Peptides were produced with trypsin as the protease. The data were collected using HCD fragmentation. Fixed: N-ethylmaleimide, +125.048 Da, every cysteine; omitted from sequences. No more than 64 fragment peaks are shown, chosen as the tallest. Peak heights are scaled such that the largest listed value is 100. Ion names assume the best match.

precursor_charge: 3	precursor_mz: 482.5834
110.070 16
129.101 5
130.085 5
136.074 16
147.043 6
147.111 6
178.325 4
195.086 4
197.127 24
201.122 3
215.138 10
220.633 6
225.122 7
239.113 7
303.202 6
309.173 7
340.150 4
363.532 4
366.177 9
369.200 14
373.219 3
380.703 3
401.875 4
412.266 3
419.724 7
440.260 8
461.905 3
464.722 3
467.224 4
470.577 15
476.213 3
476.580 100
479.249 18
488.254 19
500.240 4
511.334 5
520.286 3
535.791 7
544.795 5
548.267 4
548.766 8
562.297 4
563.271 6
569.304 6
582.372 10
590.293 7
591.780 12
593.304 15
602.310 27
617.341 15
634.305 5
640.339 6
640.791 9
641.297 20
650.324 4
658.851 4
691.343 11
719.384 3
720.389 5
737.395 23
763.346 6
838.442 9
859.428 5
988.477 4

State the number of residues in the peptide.
13 residues in total.

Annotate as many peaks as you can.
y1 +K = 147.111 | y3 +GV = 303.202 | y4 +H = 440.260 | y4^2 = 220.633 | y5 +E = 569.304 | y6 +A = 640.339 | y7 +P = 737.395 | y7^2 = 369.200 | y8 +T = 838.442 | y8^2 = 419.724 | y9^2 +H = 488.254 | y10^2 +I = 544.795 | y10^3 = 363.532 | y11^2 +D = 602.310 | y11^3 = 401.875 | y12^2 +L = 658.851 | b12^2 = 650.324 | y1-H2O = 129.101 | y1-NH3 = 130.085 | y7-H2O = 719.384 | y9-H2O^2 = 479.249 | y10-H2O^2 = 535.791 | y11-H2O^2 = 593.304 | b2-H2O = 225.122 | b3-H2O = 340.150 | b5-H2O = 590.293 | b6-H2O = 691.343 | b8-H2O = 859.428 | b9-H2O = 988.477 | b10-H2O^2 = 563.271 | b11-H2O^2 = 591.780 | a2 = 215.138 | precursor-H2O^3 = 476.580 | int(HG) = 195.086 | int(HT) = 239.113 | int(DIH) = 366.177 | int(DIHT) = 467.224 | immonium H = 110.070

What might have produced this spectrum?
ELDIHTPAEHGVK, probability 99%
Likely also present: RAAIVAVEAEGETK [z=3] - b4 = 412.266 | b5 = 511.334 | b6 = 582.372 | y6 = 634.305 | y7 = 763.346